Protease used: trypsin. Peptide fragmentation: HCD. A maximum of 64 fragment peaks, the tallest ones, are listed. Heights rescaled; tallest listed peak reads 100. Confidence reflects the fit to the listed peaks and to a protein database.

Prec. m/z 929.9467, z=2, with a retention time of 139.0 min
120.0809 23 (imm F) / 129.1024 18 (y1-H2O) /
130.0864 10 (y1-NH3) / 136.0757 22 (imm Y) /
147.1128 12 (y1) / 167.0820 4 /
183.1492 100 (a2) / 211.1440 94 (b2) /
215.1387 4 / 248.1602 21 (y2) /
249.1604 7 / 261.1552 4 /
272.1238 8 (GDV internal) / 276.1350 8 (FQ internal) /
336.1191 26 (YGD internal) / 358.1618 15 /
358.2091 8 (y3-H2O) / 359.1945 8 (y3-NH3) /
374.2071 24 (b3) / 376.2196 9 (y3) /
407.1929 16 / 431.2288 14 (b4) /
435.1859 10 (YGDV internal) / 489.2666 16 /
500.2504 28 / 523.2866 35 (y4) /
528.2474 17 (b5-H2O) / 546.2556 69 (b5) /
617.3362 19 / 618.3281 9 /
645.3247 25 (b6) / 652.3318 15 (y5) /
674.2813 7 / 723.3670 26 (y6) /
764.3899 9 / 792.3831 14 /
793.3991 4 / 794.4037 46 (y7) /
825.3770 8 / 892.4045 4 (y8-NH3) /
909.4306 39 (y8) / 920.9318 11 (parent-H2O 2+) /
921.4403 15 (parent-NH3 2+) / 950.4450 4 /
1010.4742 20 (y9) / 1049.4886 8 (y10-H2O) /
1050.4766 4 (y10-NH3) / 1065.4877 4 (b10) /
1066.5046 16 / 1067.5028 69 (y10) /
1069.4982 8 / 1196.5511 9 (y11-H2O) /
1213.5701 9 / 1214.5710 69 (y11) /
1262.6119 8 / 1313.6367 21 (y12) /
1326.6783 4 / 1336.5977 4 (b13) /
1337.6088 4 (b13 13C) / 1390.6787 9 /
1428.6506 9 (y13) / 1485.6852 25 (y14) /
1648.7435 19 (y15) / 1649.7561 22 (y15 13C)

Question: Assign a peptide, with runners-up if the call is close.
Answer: PLYGDVFGTN(deam)AAEFQTK (99%)